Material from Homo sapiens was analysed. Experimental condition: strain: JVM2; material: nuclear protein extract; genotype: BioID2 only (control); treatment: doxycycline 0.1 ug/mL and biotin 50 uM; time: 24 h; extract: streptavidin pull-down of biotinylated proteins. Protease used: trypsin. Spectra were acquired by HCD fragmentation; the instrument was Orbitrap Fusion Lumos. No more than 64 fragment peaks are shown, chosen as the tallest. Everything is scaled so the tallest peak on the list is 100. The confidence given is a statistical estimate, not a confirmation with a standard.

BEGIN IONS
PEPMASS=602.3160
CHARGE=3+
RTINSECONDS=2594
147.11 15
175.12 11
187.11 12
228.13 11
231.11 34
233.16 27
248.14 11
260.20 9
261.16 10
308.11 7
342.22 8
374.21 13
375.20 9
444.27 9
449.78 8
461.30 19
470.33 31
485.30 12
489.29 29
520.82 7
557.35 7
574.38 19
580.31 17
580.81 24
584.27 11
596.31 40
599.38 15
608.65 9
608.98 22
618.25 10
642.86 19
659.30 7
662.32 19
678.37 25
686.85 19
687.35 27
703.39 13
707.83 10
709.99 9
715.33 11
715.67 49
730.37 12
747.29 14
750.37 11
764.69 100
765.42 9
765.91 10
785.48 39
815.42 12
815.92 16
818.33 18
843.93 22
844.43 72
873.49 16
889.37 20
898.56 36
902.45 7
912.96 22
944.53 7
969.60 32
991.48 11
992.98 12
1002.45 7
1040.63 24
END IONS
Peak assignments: y1 = 147.11; y2 = 260.20; y4 = 470.33; y5 = 599.38; y6 = 785.48; y7 = 898.56; y7(2+) = 449.78; y8 = 969.60; y8(2+) = 485.30; y9 = 1040.63; y9(2+) = 520.82; y11(2+) = 642.86; y12(2+) = 678.37; b6-H2O = 618.25; b7-H2O = 747.29; b8-H2O = 818.33; b9-H2O = 889.37; b10-H2O = 1002.45; b12-H2O(2+) = 659.30; b13-H2O(2+) = 707.83; a2 = 248.14; prec-H2O(3+) = 596.31
Peptide: QFSSADEAALK[Carboxymethyl]EPIIK
Estimated confidence: fair, 75%
Not ruled out: anything else (speculative, 25%)
Observed mass: 1803.926 Da